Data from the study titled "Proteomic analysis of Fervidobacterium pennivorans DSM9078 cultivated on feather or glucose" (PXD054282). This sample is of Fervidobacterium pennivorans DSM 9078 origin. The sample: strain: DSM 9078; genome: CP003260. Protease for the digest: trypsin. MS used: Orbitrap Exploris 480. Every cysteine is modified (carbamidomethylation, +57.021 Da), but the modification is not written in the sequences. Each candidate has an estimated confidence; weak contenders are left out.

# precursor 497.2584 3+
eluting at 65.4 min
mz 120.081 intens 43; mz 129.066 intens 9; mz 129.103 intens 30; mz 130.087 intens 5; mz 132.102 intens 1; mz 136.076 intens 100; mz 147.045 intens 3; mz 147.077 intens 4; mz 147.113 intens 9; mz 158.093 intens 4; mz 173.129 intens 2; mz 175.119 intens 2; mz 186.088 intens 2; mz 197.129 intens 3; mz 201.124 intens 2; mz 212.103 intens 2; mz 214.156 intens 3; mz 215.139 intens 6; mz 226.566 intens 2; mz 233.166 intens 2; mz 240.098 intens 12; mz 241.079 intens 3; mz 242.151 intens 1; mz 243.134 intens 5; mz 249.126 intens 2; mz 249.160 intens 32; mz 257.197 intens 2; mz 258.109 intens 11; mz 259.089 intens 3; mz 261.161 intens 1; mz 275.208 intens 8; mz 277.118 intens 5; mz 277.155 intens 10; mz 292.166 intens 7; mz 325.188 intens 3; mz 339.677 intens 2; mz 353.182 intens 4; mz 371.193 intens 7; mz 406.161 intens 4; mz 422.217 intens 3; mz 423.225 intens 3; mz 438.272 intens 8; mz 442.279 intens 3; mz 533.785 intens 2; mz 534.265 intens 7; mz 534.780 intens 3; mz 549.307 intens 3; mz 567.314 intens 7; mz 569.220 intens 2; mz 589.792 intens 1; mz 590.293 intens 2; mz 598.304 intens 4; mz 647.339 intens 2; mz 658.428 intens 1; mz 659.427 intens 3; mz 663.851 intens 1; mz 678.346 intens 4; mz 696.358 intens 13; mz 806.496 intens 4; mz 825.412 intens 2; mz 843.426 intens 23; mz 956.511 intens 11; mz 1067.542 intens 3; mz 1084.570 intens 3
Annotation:
147.113: y1 +K
275.208: y2 +K
438.272: y3 +Y
567.314: y4 +E
696.358: y5 +E
843.426: y6 +F
422.217: y6 2+
956.511: y7 +I
1084.570: y8 +Q
663.851: y10 2+ +LE
277.155: b2 +YL
647.339: b5 +EQI
129.103: y1-H2O
130.087: y1-NH3
257.197: y2-H2O
549.307: y4-H2O
678.346: y5-H2O
339.677: y5-H2O 2+
825.412: y6-H2O
1067.542: y8-NH3
533.785: y8-H2O 2+
598.304: y9-H2O 2+
249.160: a2
214.156: QI-CO internal
215.139: LE-CO internal
233.166: IF-CO internal
240.098: EQ-H2O internal
242.151: QI internal
243.134: LE internal
249.126: FE-CO internal
258.109: EQ internal
261.161: IF internal
277.118: FE internal
292.166: YK internal
353.182: LEQ-H2O internal
371.193: LEQ internal
406.161: FEE internal
120.081: F immonium
136.076: Y immonium
ID: YLEQIFEEYKK [0.99]
Formula: C71H104N14O21 | Error: +2.2 ppm | Matched intensity: 84% | Bonds covered: 10 of 10 | Source protein: Uncharacterized protein (Ferpe_1542, H9UDL6) | Position in protein: 28-38 | Species: Fervidobacterium pennivorans | Residues whose order the peaks leave open: none